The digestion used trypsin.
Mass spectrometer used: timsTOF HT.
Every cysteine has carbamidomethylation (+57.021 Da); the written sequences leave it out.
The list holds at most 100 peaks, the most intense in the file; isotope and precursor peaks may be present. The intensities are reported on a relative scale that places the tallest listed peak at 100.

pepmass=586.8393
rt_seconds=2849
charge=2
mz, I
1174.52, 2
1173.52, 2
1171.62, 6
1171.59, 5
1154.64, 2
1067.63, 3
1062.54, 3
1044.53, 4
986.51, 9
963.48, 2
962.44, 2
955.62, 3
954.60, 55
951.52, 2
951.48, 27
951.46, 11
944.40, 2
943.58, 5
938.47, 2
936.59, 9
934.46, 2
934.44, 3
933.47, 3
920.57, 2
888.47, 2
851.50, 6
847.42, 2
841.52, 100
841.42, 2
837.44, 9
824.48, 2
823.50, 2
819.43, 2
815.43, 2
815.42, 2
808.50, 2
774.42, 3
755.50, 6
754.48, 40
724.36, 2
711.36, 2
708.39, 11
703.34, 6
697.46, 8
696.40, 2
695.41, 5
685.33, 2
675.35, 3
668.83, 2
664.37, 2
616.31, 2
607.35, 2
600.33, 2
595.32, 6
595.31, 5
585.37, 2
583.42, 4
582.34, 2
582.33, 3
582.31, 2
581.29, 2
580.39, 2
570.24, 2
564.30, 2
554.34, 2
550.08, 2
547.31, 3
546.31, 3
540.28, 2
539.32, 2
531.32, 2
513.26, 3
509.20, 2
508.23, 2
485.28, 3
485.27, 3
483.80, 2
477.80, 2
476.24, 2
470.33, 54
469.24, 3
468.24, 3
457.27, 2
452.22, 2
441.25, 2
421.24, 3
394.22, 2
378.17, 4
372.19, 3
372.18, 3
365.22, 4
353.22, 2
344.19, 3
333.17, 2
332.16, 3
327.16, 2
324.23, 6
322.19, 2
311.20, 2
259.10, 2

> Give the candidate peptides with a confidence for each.
SMLSGNIPILK
Match confidence: very strong, 99%

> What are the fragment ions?
324.23 (int IPI), 332.16 (b(3)), 333.17 (b(3) iso1), 470.33 (y(4)), 477.80 (y(9)(2+)), 583.42 (y(5)), 675.35 (a(7)), 685.33 (b(7)-H2O), 697.46 (y(6)), 703.34 (b(7)), 754.48 (y(7)), 823.50 (y(8)-H2O), 841.52 (y(8)), 936.59 (y(9)-H2O), 954.60 (y(9)), 1067.63 (y(10)-H2O)

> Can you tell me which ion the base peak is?
The peak at m/z 841.52 is y(8): the last 8 residues (SGNIPILK), charge 1+.